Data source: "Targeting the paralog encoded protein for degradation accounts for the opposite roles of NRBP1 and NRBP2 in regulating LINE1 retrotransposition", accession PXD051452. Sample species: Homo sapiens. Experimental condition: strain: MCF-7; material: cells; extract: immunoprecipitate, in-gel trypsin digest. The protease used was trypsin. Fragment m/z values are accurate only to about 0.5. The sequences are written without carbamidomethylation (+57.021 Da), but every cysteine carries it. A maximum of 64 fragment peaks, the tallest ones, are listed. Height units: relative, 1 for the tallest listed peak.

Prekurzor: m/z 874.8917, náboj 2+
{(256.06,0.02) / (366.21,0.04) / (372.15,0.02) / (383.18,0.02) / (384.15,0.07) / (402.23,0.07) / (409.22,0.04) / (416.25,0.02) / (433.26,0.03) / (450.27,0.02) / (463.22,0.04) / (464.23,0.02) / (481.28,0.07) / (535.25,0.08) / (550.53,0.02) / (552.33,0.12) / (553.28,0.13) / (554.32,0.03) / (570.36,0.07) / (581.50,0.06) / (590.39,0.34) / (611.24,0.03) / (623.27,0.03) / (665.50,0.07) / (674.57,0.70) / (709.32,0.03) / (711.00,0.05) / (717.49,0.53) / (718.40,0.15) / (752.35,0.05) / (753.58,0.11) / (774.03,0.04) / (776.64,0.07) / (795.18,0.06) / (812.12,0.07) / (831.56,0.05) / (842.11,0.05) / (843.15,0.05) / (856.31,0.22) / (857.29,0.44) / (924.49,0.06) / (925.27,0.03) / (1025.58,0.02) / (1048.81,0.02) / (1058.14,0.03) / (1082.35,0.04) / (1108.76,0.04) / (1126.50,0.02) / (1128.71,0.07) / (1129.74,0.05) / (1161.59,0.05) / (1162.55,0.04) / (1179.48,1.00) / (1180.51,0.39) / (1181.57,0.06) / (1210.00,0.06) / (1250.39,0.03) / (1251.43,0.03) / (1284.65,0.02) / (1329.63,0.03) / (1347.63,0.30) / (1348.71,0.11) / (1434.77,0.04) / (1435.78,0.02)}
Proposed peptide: ENASPAPGTTAEE(me)AM(ox)SR
Reliability: strong
Modifications: methylation on E13 and oxidation on M15; Molecular formula: C69H113N21O30S; Precursor error: +0.3 ppm; Intensity explained: 57%; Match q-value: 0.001; Organism: Homo sapiens; Observed mass: 1747.769 Da
Peak identities: 384.15 b4-H2O, 402.23 b4, 409.22 y3, 481.28 b5-H2O, 552.33 b6-H2O, 553.28 b6-NH3, 554.32 b6-NH3 M+1, 570.36 b6, 590.39 y11++, 623.27 y5, 674.57 y13++, 752.35 y6, 753.58 y15++, 924.49 y8, 1025.58 y9, 1126.50 b12, 1161.59 y11-H2O, 1179.48 y11, 1180.51 y11 M+1, 1329.63 y13-H2O, 1347.63 y13, 1348.71 y13 M+1, 1434.77 y14, 1435.78 y14 M+1